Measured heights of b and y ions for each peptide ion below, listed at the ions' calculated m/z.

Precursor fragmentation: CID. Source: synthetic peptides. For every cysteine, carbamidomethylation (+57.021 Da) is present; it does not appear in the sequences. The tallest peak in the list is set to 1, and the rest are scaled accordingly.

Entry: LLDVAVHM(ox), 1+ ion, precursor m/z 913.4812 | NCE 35
- 303.1122, int 0.310 y2
- 342.2024, int 0.010 b3
- 402.1806, int 0.220 y3
- 441.2708, int 0.020 b4
- 473.2177, int 0.160 y4
- 512.3079, int 0.110 b5
- 572.2861, int 0.240 y5
- 611.3763, int 0.170 b6
- 687.3130, int 0.100 y6
- 748.4352, int 1.000 b7
- 800.3971, int 0.020 y7

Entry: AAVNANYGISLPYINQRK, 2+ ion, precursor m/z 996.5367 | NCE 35
- 427.2299, int 0.020 b5
- 431.2725, int 0.020 y3
- 541.2729, int 0.020 b6
- 545.3154, int 0.140 y4
- 616.3615, int 0.040 y10++
- 644.8723, int 0.020 y11++
- 658.3995, int 0.070 y5
- 704.3362, int 0.060 b7
- 726.4039, int 0.020 y12++
- 761.3577, int 0.020 b8
- 783.4254, int 0.030 y13++
- 818.9439, int 0.070 y14++
- 821.4628, int 0.040 y6
- 874.4418, int 0.070 b9
- 875.9654, int 0.110 y15++
- 918.5156, int 1.000 y7
- 925.4996, int 0.110 y16++
- 961.4738, int 0.060 b10
- 1031.5996, int 0.160 y8
- 1074.5579, int 0.050 b11
- 1118.6317, int 0.490 y9
- 1231.7157, int 0.080 y10
- 1288.7372, int 0.320 y11
- 1447.7579, int 0.020 b14
- 1451.8005, int 0.120 y12
- 1565.8435, int 0.090 y13
- 1636.8806, int 0.020 y14
- 1750.9235, int 0.020 y15

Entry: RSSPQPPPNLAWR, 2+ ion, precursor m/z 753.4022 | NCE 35
- 244.1404, int 0.026 b2
- 327.1719, int 0.079 b6++
- 331.1725, int 0.105 b3
- 361.1983, int 0.092 y2
- 378.7112, int 0.026 y6++
- 427.2376, int 0.053 y7++
- 428.2252, int 0.053 b4
- 432.2354, int 0.026 y3
- 475.7640, int 0.066 y8++
- 481.2462, int 0.039 b9++
- 537.7881, int 0.303 b10++
- 539.7933, int 0.211 y9++
- 545.3195, int 0.066 y4
- 556.2838, int 1.000 b5
- 573.3067, int 0.132 b11++
- 588.3196, int 0.053 y10++
- 631.8356, int 0.066 y11++
- 653.3365, int 0.171 b6
- 659.3624, int 0.026 y5
- 666.3464, int 0.145 b12++
- 675.3517, int 0.026 y12++
- 847.4421, int 0.026 b8
- 853.4679, int 0.079 y7
- 950.5207, int 0.579 y8
- 961.4850, int 0.145 b9
- 1074.5691, int 0.118 b10
- 1078.5792, int 0.039 y9
- 1145.6062, int 0.263 b11
- 1175.6320, int 0.118 y10
- 1262.6641, int 0.053 y11
- 1331.6855, int 0.079 b12
- 1349.6960, int 0.053 y12

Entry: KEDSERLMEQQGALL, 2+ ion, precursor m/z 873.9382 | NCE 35
- 373.2445, int 0.080 y4
- 501.3031, int 0.030 y5
- 559.7610, int 0.020 b9++
- 579.8186, int 0.020 y10++
- 589.2464, int 0.030 b5
- 623.7902, int 0.040 b10++
- 629.3617, int 0.060 y6
- 687.8559, int 0.230 y12++
- 716.3303, int 0.080 b12++
- 745.3475, int 0.070 b6
- 751.8488, int 0.870 b13++
- 758.4043, int 0.050 y7
- 808.3909, int 1.000 b14++
- 809.8907, int 0.040 y14++
- 858.4316, int 0.070 b7
- 989.4720, int 0.210 b8
- 1002.5289, int 0.020 y9
- 1118.5146, int 0.250 b9
- 1158.6300, int 0.060 y10
- 1246.5732, int 0.160 b10
- 1374.7046, int 0.190 y12
- 1489.7316, int 0.040 y13
- 1502.6904, int 0.020 b13
- 1618.7742, int 0.030 y14

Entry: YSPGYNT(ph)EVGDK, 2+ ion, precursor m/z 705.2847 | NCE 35
- 319.1612, int 0.020 y3
- 418.2296, int 0.010 y4
- 531.7106, int 0.120 y9++
- 547.2722, int 0.020 y5
- 580.2370, int 1.000 y10++
- 623.7530, int 0.030 y11++
- 682.2831, int 0.010 b6
- 728.2863, int 0.010 y6
- 842.3292, int 0.020 y7
- 1062.4139, int 0.010 y9
- 1159.4667, int 0.040 y10
- 1263.4565, int 0.010 b11

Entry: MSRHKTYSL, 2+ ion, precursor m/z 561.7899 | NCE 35
- 219.1339, int 0.111 y2
- 320.6710, int 0.074 b5++
- 371.1949, int 0.074 b6++
- 375.1809, int 0.111 b3
- 382.1973, int 0.093 y3
- 452.7536, int 0.889 y7++
- 483.2449, int 0.093 y4
- 496.2696, int 1.000 y8++
- 512.2398, int 0.167 b4
- 611.3399, int 0.111 y5
- 640.3348, int 0.667 b5
- 741.3824, int 0.148 b6
- 748.3988, int 0.111 y6
- 904.4999, int 0.111 y7
- 991.5320, int 0.019 y8

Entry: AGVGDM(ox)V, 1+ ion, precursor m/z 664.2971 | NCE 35
- 228.1343, int 0.030 b3
- 265.1216, int 0.310 y2
- 285.1557, int 0.010 b4
- 380.1486, int 0.170 y3
- 400.1827, int 0.340 b5
- 437.1701, int 0.450 y4
- 536.2385, int 0.910 y5
- 547.2181, int 1.000 b6
- 593.2599, int 0.140 y6